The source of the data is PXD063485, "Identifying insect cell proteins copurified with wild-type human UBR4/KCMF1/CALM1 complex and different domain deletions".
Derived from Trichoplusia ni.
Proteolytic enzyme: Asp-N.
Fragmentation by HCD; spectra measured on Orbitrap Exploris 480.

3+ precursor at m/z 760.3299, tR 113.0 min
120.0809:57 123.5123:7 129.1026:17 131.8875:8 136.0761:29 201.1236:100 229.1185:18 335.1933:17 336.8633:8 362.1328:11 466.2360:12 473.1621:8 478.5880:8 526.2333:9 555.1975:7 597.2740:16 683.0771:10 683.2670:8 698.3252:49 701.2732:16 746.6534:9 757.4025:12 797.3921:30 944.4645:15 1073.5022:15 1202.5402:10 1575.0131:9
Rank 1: DIDGDGQVNYEEFVTMMTSK
ID confidence: very strong
Modifications: none; Calculated mass: 2277.9770 Da; Precursor error: -4.0 ppm; Bonds covered: 10 of 19; Protein's organism: Trichoplusia ni; Measured neutral mass: 2277.968 Da
Peak assignments: imm F (120.0809), y1-18 (129.1026), imm Y (136.0761), a2 (201.1236), b2 (229.1185), y3 (335.1933), y4 (466.2360), y5 (597.2740), b7-18 (683.2670), y6 (698.3252), b7 (701.2732), y7 (797.3921), y8 (944.4645), y9 (1073.5022), y10 (1202.5402)